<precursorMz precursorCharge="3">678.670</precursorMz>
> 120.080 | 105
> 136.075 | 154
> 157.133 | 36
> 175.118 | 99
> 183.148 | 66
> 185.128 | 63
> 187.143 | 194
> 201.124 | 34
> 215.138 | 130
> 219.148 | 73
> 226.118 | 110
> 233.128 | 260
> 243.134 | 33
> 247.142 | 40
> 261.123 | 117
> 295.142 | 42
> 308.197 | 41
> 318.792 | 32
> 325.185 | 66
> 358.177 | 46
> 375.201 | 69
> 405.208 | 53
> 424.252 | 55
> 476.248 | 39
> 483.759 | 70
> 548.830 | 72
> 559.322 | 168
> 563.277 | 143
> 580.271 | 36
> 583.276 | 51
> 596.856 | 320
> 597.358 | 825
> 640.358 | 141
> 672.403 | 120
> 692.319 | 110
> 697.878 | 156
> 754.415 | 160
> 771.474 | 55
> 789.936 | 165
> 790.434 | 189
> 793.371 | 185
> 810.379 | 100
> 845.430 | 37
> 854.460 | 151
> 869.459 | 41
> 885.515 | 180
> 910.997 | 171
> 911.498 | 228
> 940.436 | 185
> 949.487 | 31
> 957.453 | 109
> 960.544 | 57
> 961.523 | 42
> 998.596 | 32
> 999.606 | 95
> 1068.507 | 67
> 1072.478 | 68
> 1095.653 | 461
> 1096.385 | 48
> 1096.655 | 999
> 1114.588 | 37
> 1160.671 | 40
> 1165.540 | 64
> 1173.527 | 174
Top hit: FVQFFLSPQFTESATER - very high
Mods: none | Calculated mass: 2032.9894 Da | Cleavages seen: 11 of 16 | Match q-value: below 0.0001 | Measured neutral mass: 2032.988 Da | Order not shown by the fragments: F1-V2, F4-S7, T15-E16
Assigned peaks:
* 175.118 = y1
* 405.208 = y3
* 476.248 = y4
* 563.277 = y5
* 692.319 = y6
* 793.371 = y7
* 940.436 = y8
* 1068.507 = y9
* 1165.540 = y10
* 583.276 = y10++
* 247.142 = b2
* 375.201 = b3
* 869.459 = b7
* 358.177 = b3-NH3
* 949.487 = b8-NH3
* 219.148 = a2
* 120.080 = Imm-F

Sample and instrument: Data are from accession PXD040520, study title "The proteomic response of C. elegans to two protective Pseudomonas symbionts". The sample under study is from Caenorhabditis elegans. Recorded for this sample: material: whole body; genotype: wild type; treatment: Escherichia coli OP50 (control); time: 12 h post L4 (young adult); medium: peptone-free medium plates. Cleaved with trypsin. Acquisition details: instrument Orbitrap Fusion Lumos, fragmentation HCD.